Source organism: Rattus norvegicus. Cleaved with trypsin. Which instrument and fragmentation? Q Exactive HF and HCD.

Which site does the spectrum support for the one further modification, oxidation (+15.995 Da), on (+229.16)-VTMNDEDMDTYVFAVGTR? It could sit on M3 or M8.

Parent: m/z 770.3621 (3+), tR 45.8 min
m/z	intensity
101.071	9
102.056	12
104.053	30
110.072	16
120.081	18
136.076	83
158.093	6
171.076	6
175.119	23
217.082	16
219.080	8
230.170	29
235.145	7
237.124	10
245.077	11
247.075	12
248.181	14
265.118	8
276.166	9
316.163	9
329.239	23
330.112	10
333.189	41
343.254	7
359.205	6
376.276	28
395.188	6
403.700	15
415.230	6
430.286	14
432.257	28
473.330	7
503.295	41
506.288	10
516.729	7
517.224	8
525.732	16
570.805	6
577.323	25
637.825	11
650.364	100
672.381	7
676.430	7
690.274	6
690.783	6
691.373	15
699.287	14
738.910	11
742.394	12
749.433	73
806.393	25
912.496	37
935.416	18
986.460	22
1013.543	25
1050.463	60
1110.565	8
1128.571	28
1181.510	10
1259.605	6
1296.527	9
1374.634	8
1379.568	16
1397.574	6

The ions b3 at 577.323, b5 at 806.393 and b7 at 1050.463 fit M3 and not M8. With the modification at M3, the peptide reads (+229.16)-VTM(+15.99)NDEDMDTYVFAVGTR.

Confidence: confident, 99%
Explained peaks: immonium E 102.06, immonium M 104.05, immonium F 120.08, immonium Y 136.08, y1-17 158.09, y1 175.12, internal-DT 217.08, internal-DM-28 219.08, cleaved tag 230.17, internal-TY-28 237.12, internal-DE 245.08, internal-DM 247.08, internal-TY 265.12, y2 276.17, y3-17 316.16, b1 329.24, y3 333.19, y4-17 415.23, b2 430.29, y4 432.26, y5 503.30, b3 577.32, y6 650.36, b5-64 742.39, y7 749.43, b5 806.39, y8 912.50, b7-64 986.46, y9 1013.54, b7 1050.46, y10-18 1110.57, y10 1128.57, b8 1181.51, y11 1259.61, b9 1296.53, y12 1374.63, b10-18 1379.57, b10 1397.57